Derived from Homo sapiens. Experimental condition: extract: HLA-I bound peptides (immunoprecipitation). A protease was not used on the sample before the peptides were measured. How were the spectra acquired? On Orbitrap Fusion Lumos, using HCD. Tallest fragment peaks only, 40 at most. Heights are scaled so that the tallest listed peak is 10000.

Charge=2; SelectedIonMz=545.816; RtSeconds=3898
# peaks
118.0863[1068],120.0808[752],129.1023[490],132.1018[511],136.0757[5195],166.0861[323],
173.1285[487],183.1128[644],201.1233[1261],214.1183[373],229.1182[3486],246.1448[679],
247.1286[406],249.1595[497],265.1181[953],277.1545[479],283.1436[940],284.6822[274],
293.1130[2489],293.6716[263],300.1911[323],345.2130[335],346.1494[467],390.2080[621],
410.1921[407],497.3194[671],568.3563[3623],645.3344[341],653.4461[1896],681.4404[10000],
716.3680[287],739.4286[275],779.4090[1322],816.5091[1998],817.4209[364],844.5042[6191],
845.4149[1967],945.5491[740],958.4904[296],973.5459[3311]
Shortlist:
1. RQLVAIYEV (prob. 0.50)
2. LRINAIYEV (prob. 0.50)
Neutral mass: 1089.617 Da
Ion assignments under the best match:
| m/z | ion |
|---|---|
| 118.0863 | y1 |
| 247.1286 | y2 |
| 410.1921 | y3 |
| 497.3194 | b4 |
| 568.3563 | b5 |
| 284.6822 | b5++ |
| 681.4404 | b6 |
| 844.5042 | b7 |
| 973.5459 | b8 |
| 229.1182 | y2-H2O |
| 653.4461 | a6 |
| 816.5091 | a7 |
| 945.5491 | a8 |
| 249.1595 | internal-IY-CO |
| 265.1181 | internal-YE-CO |
| 277.1545 | internal-IY |
| 293.1130 | internal-YE |
| 136.0757 | imm Y |